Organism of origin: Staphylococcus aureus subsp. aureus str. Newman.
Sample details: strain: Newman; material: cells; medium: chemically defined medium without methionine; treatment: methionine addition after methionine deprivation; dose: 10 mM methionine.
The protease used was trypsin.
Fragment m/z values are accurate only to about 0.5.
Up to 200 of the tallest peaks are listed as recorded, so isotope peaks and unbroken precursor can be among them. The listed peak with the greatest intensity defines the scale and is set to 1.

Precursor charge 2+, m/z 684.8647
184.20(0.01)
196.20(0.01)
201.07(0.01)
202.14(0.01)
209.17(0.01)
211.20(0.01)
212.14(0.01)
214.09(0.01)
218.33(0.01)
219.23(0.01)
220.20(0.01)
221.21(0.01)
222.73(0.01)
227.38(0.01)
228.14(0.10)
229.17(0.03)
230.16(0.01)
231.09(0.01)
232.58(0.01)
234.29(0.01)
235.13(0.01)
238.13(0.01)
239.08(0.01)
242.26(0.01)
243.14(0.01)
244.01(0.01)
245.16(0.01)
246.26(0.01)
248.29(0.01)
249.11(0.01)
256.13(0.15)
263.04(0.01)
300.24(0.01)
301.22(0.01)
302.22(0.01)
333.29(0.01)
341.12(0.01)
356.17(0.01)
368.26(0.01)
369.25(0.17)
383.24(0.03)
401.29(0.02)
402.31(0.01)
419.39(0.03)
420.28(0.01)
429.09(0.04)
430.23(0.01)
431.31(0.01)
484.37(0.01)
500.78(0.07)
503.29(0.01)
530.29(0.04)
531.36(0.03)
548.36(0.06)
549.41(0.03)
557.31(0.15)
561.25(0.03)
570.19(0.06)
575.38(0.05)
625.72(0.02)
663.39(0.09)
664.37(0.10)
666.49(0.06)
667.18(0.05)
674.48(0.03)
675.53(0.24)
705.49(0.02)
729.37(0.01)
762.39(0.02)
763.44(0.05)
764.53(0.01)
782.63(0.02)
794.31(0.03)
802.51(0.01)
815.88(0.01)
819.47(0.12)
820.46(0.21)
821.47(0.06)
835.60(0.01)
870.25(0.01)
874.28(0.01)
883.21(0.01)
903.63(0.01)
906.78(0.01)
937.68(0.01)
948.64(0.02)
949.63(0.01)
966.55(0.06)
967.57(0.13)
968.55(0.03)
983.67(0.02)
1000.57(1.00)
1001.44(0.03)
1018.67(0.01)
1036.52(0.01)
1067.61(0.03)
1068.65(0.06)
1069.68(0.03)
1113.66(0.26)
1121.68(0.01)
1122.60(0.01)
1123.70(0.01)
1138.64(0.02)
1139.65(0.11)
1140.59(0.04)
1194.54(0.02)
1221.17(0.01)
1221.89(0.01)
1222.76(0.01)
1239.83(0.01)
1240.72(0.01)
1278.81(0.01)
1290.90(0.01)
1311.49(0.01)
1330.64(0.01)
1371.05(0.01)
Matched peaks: 575.38 y5, 674.48 y6 +V, 1000.57 y9 +PND, 500.78 y9²⁺, 1113.66 y10 +I, 256.13 b2 +(cam)-VV, 369.25 b3 +I, 548.36 y10-H2O²⁺, 967.57 a9, 228.14 y2-H2O or a2, 557.31 y5-H2O or y10²⁺, 1001.44 y9 isotope
Putative IDs:
1) (cam)-VVIPNDVSNQAR: moderate
Observed mass: 1367.715 Da